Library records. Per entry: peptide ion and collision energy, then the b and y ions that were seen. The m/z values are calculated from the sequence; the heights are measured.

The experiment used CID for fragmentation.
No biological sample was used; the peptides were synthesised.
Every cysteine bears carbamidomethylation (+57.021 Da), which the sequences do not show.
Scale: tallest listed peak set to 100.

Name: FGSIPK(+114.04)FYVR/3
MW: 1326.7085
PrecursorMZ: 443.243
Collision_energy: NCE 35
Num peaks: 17
175.119 4 y1
205.097 6 b2
274.187 17 y2
292.129 10 b3
372.706 4 b6++
405.213 33 b4
413.732 13 y5++
437.251 30 y3
462.259 100 y6++
502.266 2 b5
518.801 8 y7++
527.771 1 b8++
562.317 14 y8++
584.319 39 y4
590.827 19 y9++
744.404 2 b6
923.510 1 y6

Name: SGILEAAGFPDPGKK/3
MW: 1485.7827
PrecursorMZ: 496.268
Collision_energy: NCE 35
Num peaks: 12
215.145 2 y4++
258.145 9 b3
371.229 3 b4
429.282 4 y4
458.748 3 y9++
558.788 14 y11++
615.330 100 y12++
641.362 5 y6
642.346 2 b7
671.872 23 y13++
699.367 1 b8
700.383 8 y14++

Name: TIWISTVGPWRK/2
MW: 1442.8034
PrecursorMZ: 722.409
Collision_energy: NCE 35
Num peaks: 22
215.139 2 b2
303.214 1 y2
401.218 17 b3
465.761 6 y8++
489.293 1 y3
514.302 8 b4
522.303 6 y9++
586.346 16 y4
601.334 2 b5
615.343 100 y10++
643.367 57 y5
649.356 2 b11++
671.885 3 y11++
702.382 2 b6
742.436 15 y6
801.451 2 b7
843.484 16 y7
858.472 1 b8
930.516 56 y8
1043.600 22 y9
1229.679 16 y10
1297.705 4 b11

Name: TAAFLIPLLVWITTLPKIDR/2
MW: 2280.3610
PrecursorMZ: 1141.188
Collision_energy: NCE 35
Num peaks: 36
391.198 1 b4
403.230 2 y3
504.282 8 b5
617.366 8 b6
621.864 1 y10++
628.378 16 y5
671.398 3 y11++
714.419 3 b7
727.940 1 y12++
741.462 7 y6
784.482 2 y13++
827.503 4 b8
833.009 24 y14++
842.509 8 y7
889.551 9 y15++
940.076 2 b17++
940.587 4 b9
943.557 17 y8
946.093 5 y16++
996.618 1 b18++
1019.627 6 y17++
1039.655 6 b10
1054.132 2 b19++
1055.145 4 y18++
1056.641 22 y9
1090.664 2 y19++
1225.734 4 b11
1242.720 34 y10
1338.818 6 b12
1341.789 21 y11
1439.866 2 b13
1454.873 7 y12
1567.957 2 y13
1665.010 100 y14
1778.094 6 y15
1891.178 2 y16

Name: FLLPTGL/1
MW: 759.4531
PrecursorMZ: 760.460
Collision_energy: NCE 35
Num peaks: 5
290.171 2 y3
387.224 100 y4
500.308 20 y5
572.344 3 b5
629.366 13 b6

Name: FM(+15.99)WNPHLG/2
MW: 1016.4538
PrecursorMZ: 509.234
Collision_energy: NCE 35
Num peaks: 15
189.123 3 y2
295.111 35 b2
326.182 12 y3
362.182 13 y6++
415.176 22 b6++
423.235 36 y4
435.700 22 y7++
471.718 31 b7++
481.190 22 b3
537.278 12 y5
595.233 13 b4
692.286 1 b5
723.357 100 y6
829.345 8 b6
870.393 3 y7

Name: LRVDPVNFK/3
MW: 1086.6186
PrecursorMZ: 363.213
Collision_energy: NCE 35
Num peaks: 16
204.616 1 y3++
242.648 40 b4++
270.192 6 b2
291.174 15 b5++
294.181 3 y2
302.676 27 y5++
340.708 47 b6++
369.261 2 b3
397.730 4 b7++
408.224 100 y3
409.724 25 y7++
484.288 21 b4
487.775 2 y8++
507.293 8 y4
581.341 34 b5
604.345 22 y5

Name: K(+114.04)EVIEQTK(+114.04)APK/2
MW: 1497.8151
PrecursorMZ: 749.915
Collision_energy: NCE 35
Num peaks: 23
244.166 20 y2
315.203 30 y3
357.195 1 b5++
372.188 25 b2
471.256 49 b3
471.748 7 b7++
557.341 13 y4
584.340 43 b4
592.817 3 b8++
628.336 4 b9++
628.846 1 y10++
658.388 30 y5
676.862 7 b10++
713.383 28 b5
786.447 34 y6
841.441 14 b6
915.489 87 y7
942.489 9 b7
1028.573 100 y8
1127.642 69 y9
1184.627 28 b8
1255.664 49 b9
1256.684 29 y10

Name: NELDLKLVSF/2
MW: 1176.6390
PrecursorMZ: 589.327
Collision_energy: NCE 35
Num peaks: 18
166.086 2 y1
244.093 24 b2
253.118 63 y2
352.187 4 y3
357.177 25 b3
411.242 1 y7++
463.271 7 b8++
465.271 7 y4
467.784 1 y8++
472.204 13 b4
506.787 40 b9++
706.450 17 y6
713.383 5 b6
821.477 51 y7
826.467 13 b7
925.535 100 b8
934.561 56 y8
1012.567 28 b9

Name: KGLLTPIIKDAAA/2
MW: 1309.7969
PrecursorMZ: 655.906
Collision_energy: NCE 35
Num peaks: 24
299.208 9 b3
347.156 2 y4
412.292 32 b4
450.263 3 y9++
475.251 28 y5
482.831 3 b9++
513.340 68 b5
540.345 44 b10++
563.348 1 y11++
575.863 74 b11++
588.335 22 y6
610.392 5 b6
611.382 47 b12++
701.419 2 y7
723.476 41 b7
798.472 98 y8
836.560 100 b8
899.520 34 y9
964.655 26 b9
1012.604 9 y10
1079.682 7 b10
1125.688 4 y11
1150.719 3 b11
1182.709 21 y12

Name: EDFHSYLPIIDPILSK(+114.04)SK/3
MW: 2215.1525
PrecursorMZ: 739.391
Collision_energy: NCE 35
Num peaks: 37
234.145 2 y2
395.245 1 y6++
443.771 100 y7++
476.283 14 y3
495.222 33 b8++
501.285 30 y8++
529.204 3 b4
551.764 17 b9++
557.827 17 y9++
563.315 46 y4
608.306 14 b10++
616.236 1 b5
662.895 30 y11++
665.819 21 b11++
676.399 47 y5
714.346 13 b12++
719.437 3 y12++
770.888 9 b13++
779.299 4 b6
789.483 13 y6
800.969 2 y13++
827.430 13 b14++
844.485 3 y14++
870.946 4 b15++
886.536 80 y7
892.384 43 b7
913.015 3 y15++
986.549 1 y16++
989.436 2 b8
992.015 6 b16++
1001.563 45 y8
1035.531 4 b17++
1102.520 33 b9
1114.647 13 y9
1215.604 16 b10
1227.731 1 y10
1330.631 23 b11

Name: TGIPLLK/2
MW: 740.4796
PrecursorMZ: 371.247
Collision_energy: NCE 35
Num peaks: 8
147.113 2 y1
159.076 9 b2
272.160 24 b3
292.213 3 y5++
470.334 100 y4
583.418 20 y5
595.381 5 b6
640.439 10 y6

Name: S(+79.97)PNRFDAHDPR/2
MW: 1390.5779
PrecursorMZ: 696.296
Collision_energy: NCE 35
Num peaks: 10
272.172 100 y2
355.664 4 y6++
507.249 2 y8++
564.271 24 y9++
595.295 8 y5
612.797 24 y10++
797.298 5 b6
857.390 4 y7
1005.394 1 b8
1120.421 66 b9

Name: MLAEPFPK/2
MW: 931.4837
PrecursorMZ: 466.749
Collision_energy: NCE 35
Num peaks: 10
244.166 3 y2
245.132 29 b2
316.169 6 b3
401.229 2 y7++
445.212 7 b4
488.287 13 y4
617.329 8 y5
688.366 100 y6
689.333 26 b6
801.451 14 y7